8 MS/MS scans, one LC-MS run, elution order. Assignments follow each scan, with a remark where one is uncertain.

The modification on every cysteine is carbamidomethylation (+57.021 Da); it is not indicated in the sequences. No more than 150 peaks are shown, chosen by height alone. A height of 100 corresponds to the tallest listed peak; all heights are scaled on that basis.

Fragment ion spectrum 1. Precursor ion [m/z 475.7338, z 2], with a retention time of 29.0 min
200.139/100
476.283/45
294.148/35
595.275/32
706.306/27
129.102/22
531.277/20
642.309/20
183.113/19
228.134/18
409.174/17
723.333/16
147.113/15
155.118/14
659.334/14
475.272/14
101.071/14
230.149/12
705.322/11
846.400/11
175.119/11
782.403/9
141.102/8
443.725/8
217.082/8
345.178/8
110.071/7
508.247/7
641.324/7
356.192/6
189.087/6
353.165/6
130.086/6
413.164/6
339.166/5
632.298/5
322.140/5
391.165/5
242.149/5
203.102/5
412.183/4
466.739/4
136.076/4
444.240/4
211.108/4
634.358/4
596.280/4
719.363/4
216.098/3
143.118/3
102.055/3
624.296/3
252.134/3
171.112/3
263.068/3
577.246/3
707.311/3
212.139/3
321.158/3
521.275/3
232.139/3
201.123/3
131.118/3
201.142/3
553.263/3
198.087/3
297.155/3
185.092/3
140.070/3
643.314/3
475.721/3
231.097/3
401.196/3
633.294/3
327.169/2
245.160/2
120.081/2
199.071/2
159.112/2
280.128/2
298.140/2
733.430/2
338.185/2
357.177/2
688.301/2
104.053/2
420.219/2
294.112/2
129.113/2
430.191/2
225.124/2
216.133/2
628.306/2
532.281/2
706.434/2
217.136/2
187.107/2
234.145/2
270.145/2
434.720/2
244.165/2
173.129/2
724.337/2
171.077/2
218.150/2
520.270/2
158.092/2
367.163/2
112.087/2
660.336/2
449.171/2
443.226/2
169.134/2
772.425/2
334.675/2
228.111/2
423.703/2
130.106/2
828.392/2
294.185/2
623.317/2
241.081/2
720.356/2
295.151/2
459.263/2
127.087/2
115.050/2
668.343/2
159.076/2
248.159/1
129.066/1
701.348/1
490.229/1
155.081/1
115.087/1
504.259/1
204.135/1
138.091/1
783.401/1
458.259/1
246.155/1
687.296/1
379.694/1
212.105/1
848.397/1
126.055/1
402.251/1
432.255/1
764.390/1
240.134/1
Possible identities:
1. NLQSVDM[Oxidation]K - almost certain, 99%
Chemical formula: C38H67N11O15S
Precursor error: -0.9 ppm
Neutral mass: 949.453 Da
Fragment assignments:
200.139: a2
294.148: y2
595.275: y5
706.306: y6-NH3
129.102: y1-H2O
531.277: y5-CH4SO
228.134: b2
409.174: y3
723.333: y6
147.113: y1
659.334: y6-CH4SO
101.071: immonium Q
230.149: y2-CH4SO
705.322: y6-H2O
345.178: y3-CH4SO
508.247: y4
356.192: b3
353.165: y6-H2O(2+)
130.086: y1-NH3
339.166: b3-NH3
391.165: y3-H2O
242.149: internal LQ
211.108: b2-NH3
596.280: y5 isotope
216.098: internal QS
263.068: internal DM[Oxidation]
707.311: y6-NH3 isotope
201.142: a2 isotope
198.087: internal QS-H2O
159.112: internal SV-CO
298.140: y5(2+)
338.185: b3-H2O
104.053: immonium M
430.191: internal QSVD
532.281: y5-CH4SO isotope
187.107: internal SV
724.337: y6 isotope
660.336: y6-CH4SO isotope
449.171: internal SVDM[Oxidation]
443.226: b4
130.106: y1-H2O isotope
295.151: y2 isotope
490.229: y4-H2O

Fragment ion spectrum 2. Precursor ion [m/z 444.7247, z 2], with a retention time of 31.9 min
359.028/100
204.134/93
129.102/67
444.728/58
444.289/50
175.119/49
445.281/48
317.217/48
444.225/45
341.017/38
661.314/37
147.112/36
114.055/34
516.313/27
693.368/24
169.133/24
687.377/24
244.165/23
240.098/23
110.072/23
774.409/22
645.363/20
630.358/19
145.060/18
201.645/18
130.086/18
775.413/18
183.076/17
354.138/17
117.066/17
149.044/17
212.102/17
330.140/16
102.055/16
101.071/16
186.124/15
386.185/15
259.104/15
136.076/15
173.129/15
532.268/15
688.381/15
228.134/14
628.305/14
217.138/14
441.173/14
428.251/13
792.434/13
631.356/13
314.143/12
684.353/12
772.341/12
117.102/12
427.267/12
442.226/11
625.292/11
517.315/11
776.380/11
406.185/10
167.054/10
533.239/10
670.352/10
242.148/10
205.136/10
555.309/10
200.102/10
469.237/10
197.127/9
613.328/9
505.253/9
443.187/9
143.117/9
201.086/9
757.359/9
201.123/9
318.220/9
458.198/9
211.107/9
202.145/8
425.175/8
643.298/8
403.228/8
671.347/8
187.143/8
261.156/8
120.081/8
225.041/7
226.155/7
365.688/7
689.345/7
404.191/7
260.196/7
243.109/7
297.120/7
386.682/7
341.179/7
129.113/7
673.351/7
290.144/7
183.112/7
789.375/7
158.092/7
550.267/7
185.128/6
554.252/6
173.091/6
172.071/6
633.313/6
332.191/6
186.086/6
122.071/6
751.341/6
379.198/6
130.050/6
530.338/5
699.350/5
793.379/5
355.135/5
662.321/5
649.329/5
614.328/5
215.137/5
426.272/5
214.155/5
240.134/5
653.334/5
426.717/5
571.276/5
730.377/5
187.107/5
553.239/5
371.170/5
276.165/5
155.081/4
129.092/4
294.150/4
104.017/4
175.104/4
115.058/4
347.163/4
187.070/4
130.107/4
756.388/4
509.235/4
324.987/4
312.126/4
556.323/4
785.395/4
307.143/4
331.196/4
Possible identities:
1. VQEELDR - about even, 45%
2. VQEEIDR - about even, 45%
Mass alone cannot separate the I and L versions.
Neutral mass: 887.435 Da
Fragment assignments for the first candidate:
175.119: y1
661.314: y5
102.055: immonium E
101.071: immonium Q
386.185: y6-H2O(2+)
532.268: y4
228.134: b2
772.341: y6-NH3
211.107: b2-NH3
643.298: y5-H2O
403.228: y3
386.682: y6-H2O(2+) isotope
129.113: immonium R
290.144: y2
789.375: y6
158.092: y1-NH3
662.321: y5 isotope
Probable co-eluting peptide: KPDTIEVQQM[Oxidation]K, 3+, precursor 444.90. Ions: y1 147.112, b2 226.155, y2 294.150, b3 341.179, b4 442.226, y4 550.267, b5 555.309, y5 649.329, b6 684.353

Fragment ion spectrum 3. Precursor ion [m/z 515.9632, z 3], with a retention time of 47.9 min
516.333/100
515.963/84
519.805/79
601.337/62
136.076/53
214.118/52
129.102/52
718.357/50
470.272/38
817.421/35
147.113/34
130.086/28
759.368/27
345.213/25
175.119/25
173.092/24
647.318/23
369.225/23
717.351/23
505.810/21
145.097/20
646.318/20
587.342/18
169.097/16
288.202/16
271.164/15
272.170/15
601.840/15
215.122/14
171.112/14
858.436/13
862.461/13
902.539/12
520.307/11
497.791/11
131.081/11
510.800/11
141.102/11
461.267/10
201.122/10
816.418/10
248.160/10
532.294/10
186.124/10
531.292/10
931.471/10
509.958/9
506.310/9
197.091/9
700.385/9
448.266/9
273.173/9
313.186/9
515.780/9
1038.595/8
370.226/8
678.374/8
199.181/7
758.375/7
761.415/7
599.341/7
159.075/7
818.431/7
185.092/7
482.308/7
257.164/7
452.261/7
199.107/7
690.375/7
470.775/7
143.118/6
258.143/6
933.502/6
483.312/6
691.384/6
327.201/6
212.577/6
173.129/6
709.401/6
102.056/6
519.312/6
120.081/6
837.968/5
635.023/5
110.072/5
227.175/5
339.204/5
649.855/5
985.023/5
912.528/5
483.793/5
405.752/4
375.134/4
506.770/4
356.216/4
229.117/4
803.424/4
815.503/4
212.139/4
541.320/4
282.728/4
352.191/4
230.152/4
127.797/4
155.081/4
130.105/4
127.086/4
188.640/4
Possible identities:
1. RRVEPTVTVYPTK - almost certain, 99%
Chemical formula: C69H116N20O20
Precursor error: +0.2 ppm
Neutral mass: 1544.868 Da
Fragment assignments:
515.963: precursor(3+)
519.805: b9(2+)
601.337: b10(2+)
136.076: immonium Y
129.102: y1-H2O
470.272: b8(2+)
147.113: y1
130.086: y1-NH3
345.213: y3
271.164: b4(2+)
601.840: b10(2+) isotope
520.307: b9(2+) isotope
510.800: b9-H2O(2+)
461.267: b8-H2O(2+)
248.160: y2
509.958: precursor-H2O(3+)
700.385: b12(2+)
1038.595: b9
690.375: y6-H2O
470.775: b8(2+) isotope
327.201: y3-H2O
102.056: immonium E
541.320: b4
230.152: y2-H2O
130.105: y1-H2O isotope

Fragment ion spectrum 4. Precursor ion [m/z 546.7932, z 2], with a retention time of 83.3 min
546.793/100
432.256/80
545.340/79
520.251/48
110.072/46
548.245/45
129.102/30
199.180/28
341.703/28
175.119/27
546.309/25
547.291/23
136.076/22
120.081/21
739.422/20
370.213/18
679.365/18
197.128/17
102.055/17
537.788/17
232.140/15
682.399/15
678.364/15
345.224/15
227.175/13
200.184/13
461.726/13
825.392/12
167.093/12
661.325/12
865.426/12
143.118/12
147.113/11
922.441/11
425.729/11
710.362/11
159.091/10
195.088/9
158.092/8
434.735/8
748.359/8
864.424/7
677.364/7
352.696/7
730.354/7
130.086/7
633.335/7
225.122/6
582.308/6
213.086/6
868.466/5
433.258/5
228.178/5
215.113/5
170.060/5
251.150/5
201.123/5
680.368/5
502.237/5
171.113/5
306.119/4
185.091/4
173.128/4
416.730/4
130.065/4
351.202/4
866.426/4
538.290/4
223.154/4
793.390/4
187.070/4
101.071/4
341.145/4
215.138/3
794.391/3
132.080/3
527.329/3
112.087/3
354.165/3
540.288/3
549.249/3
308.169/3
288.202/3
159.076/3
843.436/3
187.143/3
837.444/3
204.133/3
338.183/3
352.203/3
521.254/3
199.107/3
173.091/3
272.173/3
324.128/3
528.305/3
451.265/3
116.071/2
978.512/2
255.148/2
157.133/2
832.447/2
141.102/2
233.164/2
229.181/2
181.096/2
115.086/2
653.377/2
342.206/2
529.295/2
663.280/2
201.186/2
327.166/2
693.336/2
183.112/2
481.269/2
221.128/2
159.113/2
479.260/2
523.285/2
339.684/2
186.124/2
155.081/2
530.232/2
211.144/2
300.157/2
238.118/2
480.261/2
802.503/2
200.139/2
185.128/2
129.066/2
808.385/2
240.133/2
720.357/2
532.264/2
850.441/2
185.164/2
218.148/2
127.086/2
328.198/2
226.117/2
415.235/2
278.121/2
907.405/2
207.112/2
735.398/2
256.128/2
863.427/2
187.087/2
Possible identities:
1. [Gln->pyro-Glu]-QLEGHLSLGR - almost certain, 99%
Chemical formula: C47H77N15O15
Precursor error: -0.5 ppm
Neutral mass: 1091.572 Da
Fragment assignments:
546.793: precursor(2+)
432.256: y4
110.072: immonium H
341.703: y6(2+)
175.119: y1
547.291: precursor(2+) isotope
739.422: y7
370.213: y7(2+)
197.128: a2
102.055: immonium E
537.788: precursor-H2O(2+)
232.140: y2
682.399: y6
345.224: y3
167.093: internal GH-CO
661.325: b6
143.118: internal LG-CO
425.729: y8-H2O(2+)
195.088: internal GH
158.092: y1-NH3
434.735: y8(2+)
748.359: b7
730.354: b7-H2O
633.335: a6
225.122: b2
868.466: y8
433.258: y4 isotope
215.113: y2-NH3
251.150: internal HL
201.123: internal LS
171.113: internal LG
306.119: internal EGH-H2O
173.128: internal LS-CO
538.290: precursor-H2O(2+) isotope
223.154: internal HL-CO
187.070: internal EG
101.071: immonium Q
527.329: y5-H2O
112.087: immonium R-NH3
354.165: b3
308.169: internal GHL
159.076: internal EG-CO
843.436: b8-H2O
338.183: internal HLS
324.128: internal EGH
451.265: internal HLSL
342.206: y6(2+) isotope
183.112: internal LS-H2O
530.232: b5-H2O
300.157: internal LEG
328.198: y3-NH3
207.112: b2-H2O
Probable co-eluting peptide: LLADPTGAFGK, 2+, precursor 545.30. Ions: y1 147.113, y2 204.133, b2 227.175, y3 351.202, y5 479.260, y7 677.364, y9 863.427

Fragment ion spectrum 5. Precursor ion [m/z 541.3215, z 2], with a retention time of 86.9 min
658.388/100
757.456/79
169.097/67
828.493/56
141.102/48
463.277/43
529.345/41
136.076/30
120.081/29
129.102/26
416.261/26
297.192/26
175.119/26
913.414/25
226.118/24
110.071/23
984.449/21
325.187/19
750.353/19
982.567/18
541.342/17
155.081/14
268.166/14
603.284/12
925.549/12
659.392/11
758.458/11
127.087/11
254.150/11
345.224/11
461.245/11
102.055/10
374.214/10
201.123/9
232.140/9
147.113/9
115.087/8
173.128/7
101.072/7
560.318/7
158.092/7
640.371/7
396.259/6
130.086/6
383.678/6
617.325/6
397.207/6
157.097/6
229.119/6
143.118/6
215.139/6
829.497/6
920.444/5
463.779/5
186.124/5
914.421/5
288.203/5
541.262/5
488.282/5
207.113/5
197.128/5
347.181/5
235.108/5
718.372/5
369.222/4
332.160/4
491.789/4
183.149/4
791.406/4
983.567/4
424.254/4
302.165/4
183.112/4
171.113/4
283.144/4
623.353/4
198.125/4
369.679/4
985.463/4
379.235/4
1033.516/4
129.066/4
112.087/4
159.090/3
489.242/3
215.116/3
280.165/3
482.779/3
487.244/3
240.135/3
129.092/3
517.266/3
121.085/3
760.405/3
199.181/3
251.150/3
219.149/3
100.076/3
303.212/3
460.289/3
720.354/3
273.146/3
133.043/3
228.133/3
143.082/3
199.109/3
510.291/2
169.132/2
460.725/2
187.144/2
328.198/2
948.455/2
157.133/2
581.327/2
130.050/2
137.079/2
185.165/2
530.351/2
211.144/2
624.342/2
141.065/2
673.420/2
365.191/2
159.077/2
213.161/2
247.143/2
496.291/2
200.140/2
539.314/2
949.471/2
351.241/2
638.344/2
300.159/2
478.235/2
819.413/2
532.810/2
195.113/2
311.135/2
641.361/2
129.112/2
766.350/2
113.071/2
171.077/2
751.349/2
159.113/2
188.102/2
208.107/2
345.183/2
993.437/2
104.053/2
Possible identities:
1. VGPAVELALGR - almost certain, 99%
Chemical formula: C48H84N14O14
Precursor error: -0.6 ppm
Neutral mass: 1080.628 Da
Fragment assignments:
658.388: y6
757.456: y7
169.097: internal PA
828.493: y8
141.102: internal PA-CO
463.277: y9(2+)
529.345: y5
129.102: a2
416.261: y4
297.192: a4
175.119: y1
226.118: internal GPA
325.187: b4
982.567: y10
155.081: internal GP
268.166: internal PAV
925.549: y9
659.392: y6 isotope
758.458: y7 isotope
127.087: internal GP-CO
254.150: b3
345.224: y3
102.055: immonium E
201.123: internal VE-CO
232.140: y2
158.092: y1-NH3
640.371: y6-H2O
396.259: a5
397.207: internal PAVE
157.097: b2
229.119: internal VE
143.118: internal AV-CO
829.497: y8 isotope
463.779: y9(2+) isotope
491.789: y10(2+)
983.567: y10 isotope
424.254: b5
171.113: internal AV
379.235: y7(2+)
112.087: immonium R-NH3
215.116: y2-NH3
482.779: y10-H2O(2+)
510.291: internal PAVEL
328.198: y3-NH3
581.327: internal PAVELA
530.351: y5 isotope
532.810: precursor-NH3(2+)
641.361: y6-NH3
129.112: immonium R

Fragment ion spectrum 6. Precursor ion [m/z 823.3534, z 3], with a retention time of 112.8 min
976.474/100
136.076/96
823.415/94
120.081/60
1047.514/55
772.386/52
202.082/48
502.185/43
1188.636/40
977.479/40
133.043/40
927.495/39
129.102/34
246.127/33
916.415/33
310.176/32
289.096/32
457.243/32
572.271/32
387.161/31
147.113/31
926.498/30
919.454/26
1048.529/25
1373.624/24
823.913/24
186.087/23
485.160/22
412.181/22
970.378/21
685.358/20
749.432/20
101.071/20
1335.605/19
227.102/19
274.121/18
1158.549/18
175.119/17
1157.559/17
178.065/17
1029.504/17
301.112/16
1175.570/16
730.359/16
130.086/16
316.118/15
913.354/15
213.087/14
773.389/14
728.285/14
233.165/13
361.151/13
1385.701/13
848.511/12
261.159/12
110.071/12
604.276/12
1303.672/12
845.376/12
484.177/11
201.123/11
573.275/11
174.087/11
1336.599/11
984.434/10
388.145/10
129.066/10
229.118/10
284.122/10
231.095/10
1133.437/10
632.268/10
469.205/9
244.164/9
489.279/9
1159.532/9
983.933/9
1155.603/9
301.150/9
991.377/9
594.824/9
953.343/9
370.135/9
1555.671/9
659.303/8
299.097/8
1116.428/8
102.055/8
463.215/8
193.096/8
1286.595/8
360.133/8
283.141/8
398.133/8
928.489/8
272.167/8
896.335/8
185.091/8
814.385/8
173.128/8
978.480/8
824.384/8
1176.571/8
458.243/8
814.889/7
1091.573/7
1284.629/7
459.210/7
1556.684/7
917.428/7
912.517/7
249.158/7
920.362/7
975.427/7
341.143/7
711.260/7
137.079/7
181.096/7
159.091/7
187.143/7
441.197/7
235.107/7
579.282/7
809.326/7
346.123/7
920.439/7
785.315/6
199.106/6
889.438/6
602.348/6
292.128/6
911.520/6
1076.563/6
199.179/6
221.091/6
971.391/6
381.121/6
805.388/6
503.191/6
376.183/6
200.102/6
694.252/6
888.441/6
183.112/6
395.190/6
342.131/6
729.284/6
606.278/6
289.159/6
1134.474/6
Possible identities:
1. NSNADPEGQGYCQAGFSLDFYK - almost certain, 99%
Chemical formula: C107H150N28O38S
Precursor error: -0.1 ppm
Neutral mass: 2467.038 Da
Fragment assignments:
976.474: y8
136.076: immonium Y
120.081: immonium F
1047.514: y9
772.386: y6
202.082: b2
502.185: b5
977.479: y8 isotope
133.043: immonium C(cam)
129.102: y1-H2O
310.176: y2
289.096: internal CQ
457.243: y3
572.271: y4
387.161: b4
147.113: y1
919.454: y7
186.087: internal NA
485.160: b5-NH3
412.181: internal PEGQ
970.378: b10
685.358: y5
101.071: immonium Q
1335.605: y11
227.102: internal PE
1158.549: y10-NH3
1157.559: y10-H2O
1029.504: y9-H2O
301.112: internal NAD
1175.570: y10
130.086: y1-NH3
913.354: b9
213.087: internal DP
773.389: y6 isotope
728.285: b7
484.177: b5-H2O
201.123: internal SL
573.275: y4 isotope
174.087: a2
1336.599: y11 isotope
984.434: y17(2+) isotope
388.145: internal SNAD
129.066: internal AG
229.118: internal LD
284.122: internal ADP
1133.437: b11
632.268: internal PEGQGY
469.205: internal PEGQG
983.933: y17(2+)
370.135: b4-NH3
1555.671: y13
659.303: y11-H2O(2+)
299.097: b3-NH3
1116.428: b11-NH3
102.055: immonium E
463.215: internal FSLD
193.096: internal GY-CO
360.133: internal CQA
896.335: b9-NH3
185.091: internal DP-CO
173.128: internal SL-CO
978.480: y8 2nd isotope
1176.571: y10 isotope
458.243: y3 isotope
1556.684: y13 isotope
975.427: y17-NH3(2+)
711.260: b7-NH3
137.079: immonium Y isotope
235.107: internal FS
579.282: y10-H2O(2+)
199.106: internal PE-CO
292.128: internal GFS
221.091: internal GY
381.121: internal GYC
503.191: b5 isotope
376.183: internal LDF
200.102: internal QA
183.112: internal SL-H2O
342.131: internal DPE
729.284: b7 isotope

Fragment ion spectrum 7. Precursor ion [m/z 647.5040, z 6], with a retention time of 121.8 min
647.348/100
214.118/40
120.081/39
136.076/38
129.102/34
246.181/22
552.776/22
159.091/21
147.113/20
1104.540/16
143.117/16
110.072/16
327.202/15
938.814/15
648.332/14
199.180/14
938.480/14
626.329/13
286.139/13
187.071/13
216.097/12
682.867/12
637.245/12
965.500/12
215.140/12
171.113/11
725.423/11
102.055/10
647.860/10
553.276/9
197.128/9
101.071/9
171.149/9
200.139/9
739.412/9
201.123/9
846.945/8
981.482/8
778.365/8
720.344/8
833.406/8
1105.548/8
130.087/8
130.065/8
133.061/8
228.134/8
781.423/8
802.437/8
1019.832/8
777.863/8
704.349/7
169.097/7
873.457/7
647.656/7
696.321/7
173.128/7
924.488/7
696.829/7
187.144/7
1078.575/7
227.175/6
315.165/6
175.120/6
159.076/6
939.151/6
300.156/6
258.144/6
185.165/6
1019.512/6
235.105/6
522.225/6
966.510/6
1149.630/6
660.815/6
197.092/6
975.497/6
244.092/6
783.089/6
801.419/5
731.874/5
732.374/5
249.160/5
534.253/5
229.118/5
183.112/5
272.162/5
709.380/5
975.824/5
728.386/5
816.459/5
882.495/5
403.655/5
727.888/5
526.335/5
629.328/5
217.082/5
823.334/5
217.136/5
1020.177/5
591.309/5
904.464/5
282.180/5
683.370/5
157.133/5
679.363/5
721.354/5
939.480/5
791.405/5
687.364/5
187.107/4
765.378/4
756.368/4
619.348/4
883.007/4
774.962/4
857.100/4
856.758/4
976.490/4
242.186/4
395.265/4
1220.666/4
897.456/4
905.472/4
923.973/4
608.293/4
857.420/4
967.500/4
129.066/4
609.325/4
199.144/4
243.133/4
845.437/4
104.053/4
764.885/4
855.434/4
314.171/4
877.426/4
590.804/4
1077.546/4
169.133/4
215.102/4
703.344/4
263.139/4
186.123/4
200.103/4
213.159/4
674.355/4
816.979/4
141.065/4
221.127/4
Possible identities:
1. VNIIGEVVDQGSTDLKIDHTGFSPHAAIYSTRPDVK - highly likely, 90%
Chemical formula: C171H271N47O56
Precursor error: +0.0 ppm
Neutral mass: 3878.980 Da
Fragment assignments:
214.118: b2
120.081: immonium F
136.076: immonium Y
129.102: y1-H2O
246.181: y2
147.113: y1
110.072: immonium H
327.202: b3
938.814: y26(3+) isotope
938.480: y26(3+)
286.139: internal GEV
965.500: y8
725.423: b7
102.055: immonium E
101.071: immonium Q
130.087: y1-NH3
802.437: y7
873.457: y16(2+)
1078.575: y9
939.151: y26(3+) 2nd isotope
300.156: internal IGE
1019.512: y28(3+)
966.510: y8 isotope
1149.630: y10
197.092: b2-NH3
728.386: y13(2+) isotope
882.495: b17-H2O(2+)
727.888: y13(2+)
679.363: y12(2+)
939.480: y26(3+) 3rd isotope
1220.666: y11
923.973: y17(2+)
609.325: b6-NH3
314.171: internal VVD
186.123: a2

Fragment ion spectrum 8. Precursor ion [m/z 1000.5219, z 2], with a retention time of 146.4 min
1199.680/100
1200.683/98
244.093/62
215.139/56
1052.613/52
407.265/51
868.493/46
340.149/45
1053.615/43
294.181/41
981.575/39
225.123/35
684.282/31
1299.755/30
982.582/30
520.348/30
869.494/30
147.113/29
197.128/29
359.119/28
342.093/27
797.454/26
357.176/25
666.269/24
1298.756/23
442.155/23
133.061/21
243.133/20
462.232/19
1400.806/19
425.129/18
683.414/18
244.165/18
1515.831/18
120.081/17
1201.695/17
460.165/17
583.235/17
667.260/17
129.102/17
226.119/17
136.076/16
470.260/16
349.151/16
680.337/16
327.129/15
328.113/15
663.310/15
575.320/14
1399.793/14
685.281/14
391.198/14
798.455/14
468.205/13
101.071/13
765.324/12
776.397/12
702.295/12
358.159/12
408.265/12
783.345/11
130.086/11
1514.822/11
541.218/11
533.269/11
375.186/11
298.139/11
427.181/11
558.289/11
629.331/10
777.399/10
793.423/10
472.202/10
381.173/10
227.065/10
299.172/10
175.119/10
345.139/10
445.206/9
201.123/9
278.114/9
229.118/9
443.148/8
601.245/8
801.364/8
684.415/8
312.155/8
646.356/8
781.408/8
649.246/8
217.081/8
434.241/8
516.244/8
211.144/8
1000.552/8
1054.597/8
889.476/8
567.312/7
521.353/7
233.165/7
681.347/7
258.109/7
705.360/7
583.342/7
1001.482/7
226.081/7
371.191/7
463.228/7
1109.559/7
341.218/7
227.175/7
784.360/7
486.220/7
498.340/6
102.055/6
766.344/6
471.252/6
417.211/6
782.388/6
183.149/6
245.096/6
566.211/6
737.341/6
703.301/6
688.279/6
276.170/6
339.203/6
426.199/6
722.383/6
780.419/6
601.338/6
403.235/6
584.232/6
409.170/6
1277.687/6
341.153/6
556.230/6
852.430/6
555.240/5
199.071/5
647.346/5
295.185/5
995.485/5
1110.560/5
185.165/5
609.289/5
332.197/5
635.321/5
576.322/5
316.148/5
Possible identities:
1. ELDQDTVFALANYILFK - almost certain, 99%
Chemical formula: C94H142N20O28
Precursor error: -0.5 ppm
Neutral mass: 1999.029 Da
Fragment assignments:
1199.680: y10
1200.683: y10 isotope
244.093: internal DQ
215.139: a2
1052.613: y9
407.265: y3
868.493: y7
340.149: b3-H2O
1053.615: y9 isotope
294.181: y2
981.575: y8
225.123: b2-H2O
684.282: b6-H2O
1299.755: y11 isotope
982.582: y8 isotope
520.348: y4
869.494: y7 isotope
147.113: y1
359.119: internal DQD
797.454: y6
357.176: internal LDQ
1298.756: y11
243.133: b2
462.232: internal LANY
1400.806: y12 isotope
683.414: y5
1515.831: y13 isotope
120.081: immonium F
1201.695: y10 2nd isotope
460.165: internal DQDT
583.235: b5-H2O
129.102: y1-H2O
136.076: immonium Y
349.151: internal ANY
327.129: internal QDT-H2O
1399.793: y12
685.281: b6-H2O isotope
391.198: internal NYI
798.455: y6 isotope
468.205: b4-H2O
101.071: immonium Q
702.295: b6
358.159: b3
408.265: y3 isotope
783.345: b7-H2O
130.086: y1-NH3
1514.822: y13
298.139: internal DTV-H2O
472.202: internal LDQD
299.172: internal LAN
345.139: internal QDT
201.123: internal TV
278.114: internal NY
229.118: internal LD
601.245: b5
801.364: b7
684.415: y5 isotope
217.081: internal DT
521.353: y4 isotope
227.175: internal IL
486.220: b4
102.055: a1
245.096: internal DQ isotope
703.301: b6 isotope
276.170: y2-H2O
403.235: internal FALA
341.153: b3-H2O isotope
199.071: internal DT-H2O
295.185: y2 isotope
332.197: internal FAL
316.148: internal DTV

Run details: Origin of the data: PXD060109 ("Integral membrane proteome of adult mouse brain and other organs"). The material is from Mus musculus. Sample details: genotype: wild type; material: lung; extract: integral membrane fraction (carbonate-extracted); time: adult. The proteins underwent trypsin digestion.